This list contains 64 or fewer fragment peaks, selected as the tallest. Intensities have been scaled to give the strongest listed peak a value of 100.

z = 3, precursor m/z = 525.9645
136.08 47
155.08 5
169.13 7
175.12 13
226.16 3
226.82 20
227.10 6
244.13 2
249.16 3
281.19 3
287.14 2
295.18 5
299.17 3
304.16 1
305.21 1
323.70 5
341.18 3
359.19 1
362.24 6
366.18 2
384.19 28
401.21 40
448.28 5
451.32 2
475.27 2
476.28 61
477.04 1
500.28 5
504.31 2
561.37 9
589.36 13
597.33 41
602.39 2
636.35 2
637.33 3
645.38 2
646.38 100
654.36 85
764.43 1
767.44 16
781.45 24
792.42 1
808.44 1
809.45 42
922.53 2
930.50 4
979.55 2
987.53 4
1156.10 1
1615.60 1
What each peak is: Imm-Y at 136.08 | internal GP at 155.08 | y1 at 175.12 | internal PE at 227.10 | y2-NH3 at 287.14 | y5++ at 299.17 | y2 at 304.16 | intact tag at 305.21 | b1 at 362.24 | y3-NH3 at 384.19 | y3 at 401.21 | a2 at 448.28 | b2 at 476.28 | y4 at 500.28 | a3 at 561.37 | b3 at 589.36 | y5 at 597.33 | y6-H2O at 636.35 | y6-NH3 at 637.33 | b4 at 646.38 | y6 at 654.36 | y7 at 767.44 | a5 at 781.45 | b5-NH3 at 792.42 | b5 at 809.45 | b6 at 922.53 | y8 at 930.50 | b7 at 979.55 | y9 at 987.53
Ranked matches:
* [TMTpro]-GNIGYIGPVPER [99%]
Calculated mass: 1574.8741 Da
Intensity explained: 89%
Bond coverage: 11 of 11
Precursor neutral mass: 1574.872 Da

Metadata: Enzyme used for proteolysis: trypsin. Instrument for these spectra: Orbitrap Fusion Lumos.